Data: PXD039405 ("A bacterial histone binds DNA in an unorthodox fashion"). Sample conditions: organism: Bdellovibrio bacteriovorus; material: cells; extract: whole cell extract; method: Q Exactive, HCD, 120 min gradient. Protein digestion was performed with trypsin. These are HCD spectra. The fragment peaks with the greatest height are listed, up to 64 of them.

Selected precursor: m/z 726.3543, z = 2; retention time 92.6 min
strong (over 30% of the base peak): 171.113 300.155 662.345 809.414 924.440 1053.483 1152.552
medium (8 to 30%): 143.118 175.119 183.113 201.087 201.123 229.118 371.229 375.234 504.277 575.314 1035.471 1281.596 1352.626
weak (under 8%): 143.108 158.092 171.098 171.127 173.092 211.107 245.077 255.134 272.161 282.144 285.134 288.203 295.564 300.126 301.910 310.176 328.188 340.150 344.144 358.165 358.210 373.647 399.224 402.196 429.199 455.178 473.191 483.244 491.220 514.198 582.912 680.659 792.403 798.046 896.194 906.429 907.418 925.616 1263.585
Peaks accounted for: 175.119 [y1 +R]; 288.203 [y2 +I]; 375.234 [y3 +S]; 504.277 [y4 +E]; 575.314 [y5 +A]; 662.345 [y6 +S]; 809.414 [y7 +F]; 924.440 [y8 +D]; 1053.483 [y9 +E]; 1152.552 [y10 +V]; 1281.596 [y11 +E]; 1352.626 [y12 +A]; 171.113 [b2 +VA]; 300.155 [b3 +E]; 399.224 [b4 +V]; 158.092 [y1-NH3]; 358.210 [y3-NH3]; 906.429 [y8-H2O]; 907.418 [y8-NH3]; 1035.471 [y9-H2O]; 1263.585 [y11-H2O]; 282.144 [b3-H2O]; 143.118 [a2]; 272.161 [a3]; 371.229 [a4]; 173.092 [internal AE-CO]; 183.113 [internal SI-H2O]; 201.087 [internal AE]; 201.123 [internal SI]; 211.107 [internal EV-H2O]; 229.118 [internal EV]; 245.077 [internal ED]; 344.144 [internal VED]; 429.199 [internal AEVE]
Proposed peptides:
1. VAEVEDFSAESIR (very high)
Modified residues: none
Molecular formula: C62H98N16O24
Monoisotopic mass: 1450.6940 Da
Mass error: +0.0 ppm
Cleavages seen: 12 of 12
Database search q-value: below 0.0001
Protein: PilZ domain-containing protein (B9G79_03855, A0A1Z3N5S4)
Species: Bdellovibrio bacteriovorus
Residues whose order the peaks leave open: none